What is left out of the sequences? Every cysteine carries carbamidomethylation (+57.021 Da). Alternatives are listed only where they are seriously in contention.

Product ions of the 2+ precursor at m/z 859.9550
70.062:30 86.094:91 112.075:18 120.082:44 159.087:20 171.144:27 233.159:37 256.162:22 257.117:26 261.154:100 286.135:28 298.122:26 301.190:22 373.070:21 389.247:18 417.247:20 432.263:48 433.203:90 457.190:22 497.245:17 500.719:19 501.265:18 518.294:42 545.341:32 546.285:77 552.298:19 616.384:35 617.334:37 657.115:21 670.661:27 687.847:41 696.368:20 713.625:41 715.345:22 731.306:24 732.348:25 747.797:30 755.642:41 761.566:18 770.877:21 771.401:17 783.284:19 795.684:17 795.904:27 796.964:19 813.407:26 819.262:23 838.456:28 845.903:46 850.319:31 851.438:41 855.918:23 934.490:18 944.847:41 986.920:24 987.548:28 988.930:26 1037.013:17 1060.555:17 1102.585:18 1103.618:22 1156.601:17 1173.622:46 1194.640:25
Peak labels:
  261.154 y2
  432.263 y3
  545.341 y4
  987.548 y8
  1102.585 y9
  1173.622 y10
  286.135 b3
  433.203 b4
  546.285 b5
  617.334 b6
  732.348 b7
  1156.601 y10-NH3
  813.407 b8-H2O
  518.294 a5
  851.438 parent-NH3 2+
  86.094 imm(L/I)
  120.082 imm(F)
Ranked matches: {"GDLFLADVNTQLK[+43.0058]NK": "90%"}
PTMs: carbamylation on K13 | Elemental formula: C75H123N21O25 | Mass error: -2.6 ppm | Share of listed intensity explained: 40% | Protein: Mitochondrial outer membrane protein porin of 34 kDa (L484_001516, W9QZM5) | Protein positions: 49-63

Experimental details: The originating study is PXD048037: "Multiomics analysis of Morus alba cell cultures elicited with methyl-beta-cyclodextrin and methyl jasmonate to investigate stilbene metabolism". The sample comes from Morus alba. Morus alba cell suspension cultures were elicited with methyl-beta-cyclodextrin plus methyl jasmonate to study stilbene biosynthesis. Elicited and control cultures were sampled over a time course, and label-free proteomics was run at 24, 48 and 72 hours alongside RNA-seq used to reannotate the genome. The peptides come from proteins digested with trypsin. Instrument and fragmentation method: 6550 iFunnel Q-TOF LC/MS, CID.